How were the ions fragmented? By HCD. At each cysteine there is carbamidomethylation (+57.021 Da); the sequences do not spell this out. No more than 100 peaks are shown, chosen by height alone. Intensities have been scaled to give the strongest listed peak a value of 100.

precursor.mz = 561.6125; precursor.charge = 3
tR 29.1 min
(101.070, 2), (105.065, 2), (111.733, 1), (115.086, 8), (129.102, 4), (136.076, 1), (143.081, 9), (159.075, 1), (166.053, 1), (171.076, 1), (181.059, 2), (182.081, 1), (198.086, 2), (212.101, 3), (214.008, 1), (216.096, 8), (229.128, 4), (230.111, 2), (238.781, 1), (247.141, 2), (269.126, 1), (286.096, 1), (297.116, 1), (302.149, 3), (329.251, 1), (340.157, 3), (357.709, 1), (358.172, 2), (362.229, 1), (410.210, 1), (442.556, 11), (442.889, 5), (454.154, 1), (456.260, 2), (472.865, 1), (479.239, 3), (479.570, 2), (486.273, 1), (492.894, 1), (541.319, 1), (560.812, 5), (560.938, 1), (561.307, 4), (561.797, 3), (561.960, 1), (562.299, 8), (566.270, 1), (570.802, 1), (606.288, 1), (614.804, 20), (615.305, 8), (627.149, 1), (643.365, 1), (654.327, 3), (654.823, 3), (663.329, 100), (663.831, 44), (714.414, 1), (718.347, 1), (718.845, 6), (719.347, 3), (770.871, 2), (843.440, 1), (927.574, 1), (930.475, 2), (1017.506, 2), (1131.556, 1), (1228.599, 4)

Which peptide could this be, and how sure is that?
AASQPPNSSEAGRKPW
Match probability: 99%

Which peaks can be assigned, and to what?
101.07 is imm Q; 115.09 is a2; 143.08 is b2; 159.08 is internal-AS; 198.09 is internal-SQ-H2O; 212.10 is b3-H2O; 216.10 is internal-SQ; 230.11 is b3; 302.15 is y2; 340.16 is b4-H2O; 357.71 is y6²⁺; 358.17 is b4; 566.27 is y10²⁺; 606.29 is y11-NH3²⁺; 614.80 is y11²⁺; 615.31 is y11²⁺ isotope; 643.37 is y5; 654.33 is y12-H2O²⁺; 654.82 is y12-H2O²⁺ isotope; 663.33 is y12²⁺; 663.83 is y12²⁺ isotope; 718.35 is y13-H2O²⁺; 718.85 is y13-NH3²⁺; 719.35 is y13-NH3²⁺ isotope; 770.87 is y14²⁺; 843.44 is y7; 930.48 is y8; 1017.51 is y9; 1131.56 is y10; 1228.60 is y11

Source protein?
Ena/VASP-like protein (EVL, Q9UI08), residues 311 to 326.

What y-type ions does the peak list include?
y2, y5, y6, y7, y8, y9, y10, y11, y12 and y14.